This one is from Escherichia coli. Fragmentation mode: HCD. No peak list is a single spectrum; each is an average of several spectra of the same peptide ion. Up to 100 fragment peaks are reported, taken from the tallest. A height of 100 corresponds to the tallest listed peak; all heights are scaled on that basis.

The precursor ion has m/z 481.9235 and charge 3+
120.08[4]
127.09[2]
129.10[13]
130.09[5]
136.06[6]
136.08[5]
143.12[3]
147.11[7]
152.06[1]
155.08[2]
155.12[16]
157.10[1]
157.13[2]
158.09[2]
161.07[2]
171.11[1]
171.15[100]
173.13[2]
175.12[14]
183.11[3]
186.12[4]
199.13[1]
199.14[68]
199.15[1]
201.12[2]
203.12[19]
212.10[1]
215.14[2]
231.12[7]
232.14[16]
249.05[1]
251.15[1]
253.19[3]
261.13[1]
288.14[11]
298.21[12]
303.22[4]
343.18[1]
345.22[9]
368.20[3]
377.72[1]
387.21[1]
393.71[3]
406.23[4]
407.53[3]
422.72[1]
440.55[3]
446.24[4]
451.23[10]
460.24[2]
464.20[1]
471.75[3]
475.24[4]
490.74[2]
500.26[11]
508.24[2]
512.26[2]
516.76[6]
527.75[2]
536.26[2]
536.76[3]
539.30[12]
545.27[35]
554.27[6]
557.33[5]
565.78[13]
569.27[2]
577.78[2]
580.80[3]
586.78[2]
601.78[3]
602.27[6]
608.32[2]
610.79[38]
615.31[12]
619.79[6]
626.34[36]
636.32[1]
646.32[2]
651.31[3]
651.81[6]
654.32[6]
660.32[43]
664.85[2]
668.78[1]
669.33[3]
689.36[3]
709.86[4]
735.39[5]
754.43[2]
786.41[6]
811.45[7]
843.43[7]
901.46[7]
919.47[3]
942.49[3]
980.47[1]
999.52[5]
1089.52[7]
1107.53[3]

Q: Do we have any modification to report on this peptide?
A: Yes (oxidation on M4).

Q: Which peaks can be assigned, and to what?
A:
- internal-IG-CO, 143.12
- y1-NH3, 158.09
- internal-IG, 171.11
- a2, 171.15
- y1, 175.12
- internal-GK, 186.12
- b2, 199.14
- y2, 232.14
- internal-HI, 251.15
- b3, 298.21
- y3, 345.22
- y7²⁺, 377.72
- y8²⁺, 406.23
- y9²⁺, 471.75
- y10²⁺, 500.26
- y5, 539.30
- y6-H2O, 608.32
- y6, 626.34
- y7, 754.43
- y8, 811.45
- y9, 942.49
- y10, 999.52

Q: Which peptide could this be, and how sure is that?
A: VVVM(ox)GMGKSGHIGR
Conf.: very high

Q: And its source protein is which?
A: Arabinose 5-phosphate isomerase KdsD (kdsD, P45395), residues 52 to 65.

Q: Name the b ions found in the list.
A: b2 and b3.

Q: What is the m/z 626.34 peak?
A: The signal at m/z 626.34 is annotated y6: the last 6 residues (SGHIGR), charge 1+.

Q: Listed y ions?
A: y1, y2, y3, y5, y6, y7, y8, y9 and y10.